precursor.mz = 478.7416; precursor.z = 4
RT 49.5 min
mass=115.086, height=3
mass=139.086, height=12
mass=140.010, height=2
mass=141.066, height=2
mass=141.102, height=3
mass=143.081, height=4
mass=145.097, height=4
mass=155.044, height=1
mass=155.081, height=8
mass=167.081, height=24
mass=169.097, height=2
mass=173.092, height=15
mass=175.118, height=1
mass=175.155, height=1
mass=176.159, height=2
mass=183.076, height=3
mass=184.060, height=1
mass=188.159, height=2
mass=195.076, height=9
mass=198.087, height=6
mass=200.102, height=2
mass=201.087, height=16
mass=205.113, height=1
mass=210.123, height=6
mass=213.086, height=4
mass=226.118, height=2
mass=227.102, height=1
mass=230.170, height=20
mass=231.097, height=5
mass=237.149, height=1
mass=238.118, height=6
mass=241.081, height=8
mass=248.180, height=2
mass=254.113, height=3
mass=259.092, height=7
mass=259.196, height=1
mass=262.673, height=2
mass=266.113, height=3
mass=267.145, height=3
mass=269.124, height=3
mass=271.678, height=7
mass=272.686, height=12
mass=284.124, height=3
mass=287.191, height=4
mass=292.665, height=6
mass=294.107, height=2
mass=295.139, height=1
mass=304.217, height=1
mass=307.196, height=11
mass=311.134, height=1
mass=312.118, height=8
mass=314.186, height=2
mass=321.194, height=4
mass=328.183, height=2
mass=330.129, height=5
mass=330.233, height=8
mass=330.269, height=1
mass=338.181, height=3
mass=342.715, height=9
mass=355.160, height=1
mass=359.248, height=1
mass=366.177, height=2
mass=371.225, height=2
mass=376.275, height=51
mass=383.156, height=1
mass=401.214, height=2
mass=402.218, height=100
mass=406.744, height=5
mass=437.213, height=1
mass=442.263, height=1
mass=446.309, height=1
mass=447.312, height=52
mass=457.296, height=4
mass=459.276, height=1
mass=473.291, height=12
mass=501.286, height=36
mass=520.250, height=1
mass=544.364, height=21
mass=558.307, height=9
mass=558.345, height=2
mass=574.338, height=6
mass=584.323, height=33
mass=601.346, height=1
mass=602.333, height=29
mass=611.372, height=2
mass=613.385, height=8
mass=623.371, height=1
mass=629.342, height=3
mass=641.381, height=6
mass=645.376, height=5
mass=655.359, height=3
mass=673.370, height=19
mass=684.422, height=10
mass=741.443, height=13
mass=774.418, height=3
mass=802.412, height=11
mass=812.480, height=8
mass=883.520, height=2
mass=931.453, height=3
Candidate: [TMT6plex]-GDVTAEEAAGAS[Phospho]PAK[TMT6plex] (99%)
Calculated mass: 1910.9392 Da
Error: -1.0 ppm
Backbone bonds with an ion: 10 of 14
Protein match: MARCKS-related protein (MARCKSL1, P49006)
Location: 11-25
Organism: Homo sapiens
Order not fixed by the main ion series: A8-S12
Identified fragments:
115.086 → int. AA-CO
141.102 → int. PA-CO
143.081 → int. AA
145.097 → int. TA-CO
155.081 → int. TA-H2O
169.097 → int. PA
173.092 → int. TA
183.076 → int. AE-H2O
200.102 → int. AAG
201.087 → int. AE
230.170 → whole tag
231.097 → int. EE-CO
241.081 → int. EE-H2O
259.092 → int. EE
259.196 → a1+
272.686 → y3++
287.191 → b1+
307.196 → y4-H3PO4++
312.118 → int. AEE-H2O
330.129 → int. AEE
342.715 → y5-H3PO4++
359.248 → y1-NH3+
371.225 → y6-H3PO4++
376.275 → y1+
402.218 → b2+
406.744 → y7-H3PO4++
442.263 → y8-H3PO4++
447.312 → y2+
473.291 → a3+
501.286 → b3+
544.364 → y3+
574.338 → a4+
584.323 → b4-H2O+
602.333 → b4+
613.385 → y4-H3PO4+
645.376 → a5+
655.359 → b5-H2O+
673.370 → b5+
684.422 → y5-H3PO4+
741.443 → y6-H3PO4+
774.418 → a6+
802.412 → b6+
812.480 → y7-H3PO4+
883.520 → y8-H3PO4+
931.453 → b7+

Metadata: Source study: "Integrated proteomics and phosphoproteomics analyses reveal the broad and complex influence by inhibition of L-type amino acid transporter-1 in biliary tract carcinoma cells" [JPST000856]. The origin of the sample is Homo sapiens. Experimental condition: strain: KKU-100; material: biliary tract cancer cells; extract: IMAC phosphopeptide enrichment. Proteolysis: trypsin. The mass spectrometer used for acquisition was Q Exactive.